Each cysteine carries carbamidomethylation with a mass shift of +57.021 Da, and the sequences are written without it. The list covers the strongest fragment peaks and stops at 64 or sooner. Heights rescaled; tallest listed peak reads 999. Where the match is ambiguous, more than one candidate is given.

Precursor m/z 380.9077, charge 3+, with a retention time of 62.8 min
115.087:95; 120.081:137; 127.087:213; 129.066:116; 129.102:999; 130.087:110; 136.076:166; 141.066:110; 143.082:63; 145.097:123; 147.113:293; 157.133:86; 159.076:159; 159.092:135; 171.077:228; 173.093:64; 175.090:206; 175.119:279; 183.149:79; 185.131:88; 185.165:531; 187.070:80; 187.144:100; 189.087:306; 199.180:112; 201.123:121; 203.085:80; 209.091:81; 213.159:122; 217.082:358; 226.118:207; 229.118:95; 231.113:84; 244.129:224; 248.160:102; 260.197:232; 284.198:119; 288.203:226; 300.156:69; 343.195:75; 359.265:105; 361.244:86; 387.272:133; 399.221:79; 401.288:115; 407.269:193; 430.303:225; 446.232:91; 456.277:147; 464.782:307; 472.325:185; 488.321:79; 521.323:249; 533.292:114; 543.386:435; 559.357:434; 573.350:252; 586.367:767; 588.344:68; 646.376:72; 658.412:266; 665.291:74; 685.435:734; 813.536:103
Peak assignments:
175.119  y1
185.165  a2
213.159  b2
288.203  y2
343.195  internal-DKV
401.288  y3
407.269  y7^2
456.277  b4
464.782  y8^2
472.325  y4
521.323  y9^2
586.367  y5
685.435  y6
813.536  y7
ID: VLDKVNAIIR
Estimated confidence: 99%
Modifications: none; Molecular formula: C51H93N15O14; Monoisotopic mass: 1139.7026 Da; Precursor error: -1.2 ppm; Bonds covered: 9 of 9; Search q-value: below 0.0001; Residues whose order the peaks leave open: none
Looks chimeric with: TDIAVIK (2+, m/z 380.23): y1 147.113, b2 217.082, y2 260.197, y3 359.265, y4 430.303, y5 543.386, y6 658.412

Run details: The digesting enzyme was trypsin. Fragment spectra were generated by HCD and measured on Orbitrap Exploris 480.